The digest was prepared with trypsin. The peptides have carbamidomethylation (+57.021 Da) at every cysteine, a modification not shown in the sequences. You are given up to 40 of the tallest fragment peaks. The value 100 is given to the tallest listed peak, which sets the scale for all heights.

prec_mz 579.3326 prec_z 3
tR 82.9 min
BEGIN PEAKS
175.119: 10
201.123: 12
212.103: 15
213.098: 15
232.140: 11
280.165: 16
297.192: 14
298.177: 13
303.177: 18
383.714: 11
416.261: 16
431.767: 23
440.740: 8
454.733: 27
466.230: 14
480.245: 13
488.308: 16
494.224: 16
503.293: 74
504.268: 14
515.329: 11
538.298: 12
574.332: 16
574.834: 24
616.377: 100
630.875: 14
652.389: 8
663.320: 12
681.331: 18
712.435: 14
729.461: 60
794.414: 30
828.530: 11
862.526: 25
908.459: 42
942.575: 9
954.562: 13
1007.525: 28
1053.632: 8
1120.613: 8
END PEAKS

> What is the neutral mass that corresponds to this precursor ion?
Result 1734.976 Da; calc: (m/z − 1.00728) × 3.

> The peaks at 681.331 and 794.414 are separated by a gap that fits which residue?
gap=113.083; residue=leucine or isoleucine (L/I); residue mass=113.084

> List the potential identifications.
GGGHTLSALNVLLSLAGR - 99%

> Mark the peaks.
175.119	y1
201.123	int. LS
232.140	y2
303.177	y3
416.261	y4
454.733	b10(2+)
503.293	y5
504.268	b11(2+)
616.377	y6
663.320	b8-H2O
681.331	b8
712.435	y7-NH3
729.461	y7
794.414	b9
828.530	y8
908.459	b10
942.575	y9
1007.525	b11
1120.613	b12

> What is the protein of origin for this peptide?
Uncharacterized protein (TGME49_222050, S8GJL0), residues 923 to 940.

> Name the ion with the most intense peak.
mz=616.377; ion=y6; description=the last 6 residues (LSLAGR), charge 1+

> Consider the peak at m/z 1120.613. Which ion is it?
At m/z 1120.613 the ion is b12, which denotes the first 12 residues (GGGHTLSALNVL), charge 1+.

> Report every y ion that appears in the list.
y1, y2, y3, y4, y5, y6, y7, y8 and y9.